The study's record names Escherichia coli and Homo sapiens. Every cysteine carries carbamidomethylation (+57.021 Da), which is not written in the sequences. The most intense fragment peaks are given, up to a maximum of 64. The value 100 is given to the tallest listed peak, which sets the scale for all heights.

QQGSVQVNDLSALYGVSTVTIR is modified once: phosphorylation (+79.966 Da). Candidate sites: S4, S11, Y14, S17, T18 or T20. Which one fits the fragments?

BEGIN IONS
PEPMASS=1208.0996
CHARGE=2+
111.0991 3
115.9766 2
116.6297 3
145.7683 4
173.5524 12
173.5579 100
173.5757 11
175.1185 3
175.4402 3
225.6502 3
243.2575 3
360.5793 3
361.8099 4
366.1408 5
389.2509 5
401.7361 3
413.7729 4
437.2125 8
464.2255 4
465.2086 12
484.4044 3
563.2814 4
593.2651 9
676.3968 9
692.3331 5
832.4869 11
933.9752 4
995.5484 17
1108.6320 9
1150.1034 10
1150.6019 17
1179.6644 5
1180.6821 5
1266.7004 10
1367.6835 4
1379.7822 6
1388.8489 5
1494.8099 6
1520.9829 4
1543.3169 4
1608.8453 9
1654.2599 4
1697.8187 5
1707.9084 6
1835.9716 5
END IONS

Placement on S4 fits y12 at 1266.7004, y15 at 1608.8453 and y16 at 1707.9084; placement on S11 does not. S4 fits y9 at 995.5484, y12 at 1266.7004 and y15 at 1608.8453; the alternative, Y14, fails to. A fit to y8 at 832.4869, y9 at 995.5484 and y12 at 1266.7004 is obtained with S4 and not with S17. The modification is placed on S4, which gives QQGS(ph)VQVNDLSALYGVSTVTIR.

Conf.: very high
Peak annotations:
175.1185  y1
389.2509  y3
676.3968  y6
832.4869  y8
995.5484  y9
1108.6320  y10
1179.6644  y11
1180.6821  y11 M+1
1266.7004  y12
1379.7822  y13
1494.8099  y14
1608.8453  y15
1707.9084  y16
1835.9716  y17